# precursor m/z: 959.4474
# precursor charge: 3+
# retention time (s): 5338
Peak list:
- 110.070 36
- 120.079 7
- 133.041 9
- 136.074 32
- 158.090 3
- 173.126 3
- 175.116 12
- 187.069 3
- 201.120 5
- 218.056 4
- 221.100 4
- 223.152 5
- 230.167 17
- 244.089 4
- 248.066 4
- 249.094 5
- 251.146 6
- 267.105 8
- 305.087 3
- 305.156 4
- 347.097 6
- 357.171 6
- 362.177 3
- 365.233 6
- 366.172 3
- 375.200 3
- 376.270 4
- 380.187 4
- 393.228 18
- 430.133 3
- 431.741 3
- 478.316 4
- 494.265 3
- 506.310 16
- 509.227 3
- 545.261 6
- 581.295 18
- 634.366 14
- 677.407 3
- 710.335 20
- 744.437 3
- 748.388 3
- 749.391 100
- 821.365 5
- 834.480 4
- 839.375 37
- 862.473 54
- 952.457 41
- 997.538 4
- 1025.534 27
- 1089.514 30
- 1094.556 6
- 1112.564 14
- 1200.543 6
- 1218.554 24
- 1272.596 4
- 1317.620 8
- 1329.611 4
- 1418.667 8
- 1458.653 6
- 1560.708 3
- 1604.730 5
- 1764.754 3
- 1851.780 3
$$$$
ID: [+229.1629]-YIQDIYSC[+57.0215]GETVEHLEESTAFR - 0.99
Calculated mass: 2875.3537 Da
Precursor error: -11.6 ppm
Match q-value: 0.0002
Source protein: Cell division cycle protein 23 homolog (Cdc23, Q8BGZ4)
Location: 493-514
Measured neutral mass: 2875.320 Da
Ion assignments:
| m/z | ion |
|---|---|
| 175.116 | y1 |
| 494.265 | y4 |
| 581.295 | y5 |
| 710.335 | y6 |
| 839.375 | y7 |
| 952.457 | y8 |
| 1089.514 | y9 |
| 545.261 | y9²⁺ |
| 1218.554 | y10 |
| 1317.620 | y11 |
| 1418.667 | y12 |
| 1604.730 | y14 |
| 1764.754 | y15 |
| 1851.780 | y16 |
| 393.228 | b1 |
| 506.310 | b2 |
| 634.366 | b3 |
| 749.391 | b4 |
| 862.473 | b5 |
| 1025.534 | b6 |
| 1112.564 | b7 |
| 1272.596 | b8 |
| 1329.611 | b9 |
| 1458.653 | b10 |
| 158.090 | y1-NH3 |
| 305.156 | y2-NH3 |
| 821.365 | y7-H2O |
| 1200.543 | y10-H2O |
| 1094.556 | b7-H2O |
| 365.233 | a1 |
| 478.316 | a2 |
| 834.480 | a5 |
| 997.538 | a6 |
| 173.126 | int TV-CO |
| 187.069 | int GE |
| 201.120 | int TV |
| 218.056 | int C[+57.0215]G |
| 223.152 | int HL-CO |
| 244.089 | int QD |
| 248.066 | int SC[+57.0215] |
| 249.094 | int EH-H2O |
| 251.146 | int HL |
| 267.105 | int EH |
| 305.087 | int SC[+57.0215]G |
| 347.097 | int C[+57.0215]GE |
| 357.171 | int IQD |
| 362.177 | int EHL-H2O |
| 366.172 | int VEH |
| 380.187 | int EHL |
| 509.227 | int EHLE |
| 110.070 | imm H |
| 120.079 | imm F |
| 133.041 | imm C(cam) |
| 136.074 | imm Y |
| 230.167 | cleaved tag |

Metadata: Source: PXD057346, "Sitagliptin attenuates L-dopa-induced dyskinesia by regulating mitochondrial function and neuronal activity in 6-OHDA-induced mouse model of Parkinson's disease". The biological source of the sample is Mus musculus. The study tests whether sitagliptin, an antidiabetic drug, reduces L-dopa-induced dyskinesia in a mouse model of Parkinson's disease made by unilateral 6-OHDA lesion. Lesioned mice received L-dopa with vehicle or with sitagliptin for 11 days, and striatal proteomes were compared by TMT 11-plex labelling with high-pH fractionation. Experimental condition: run type: fraction series; material: striatum; mixed conditions: vehicle + L-dopa and sitagliptin + L-dopa; fraction: fraction 09. The digesting enzyme was trypsin. MS instrument: Orbitrap Exploris 240 | fragmentation: HCD.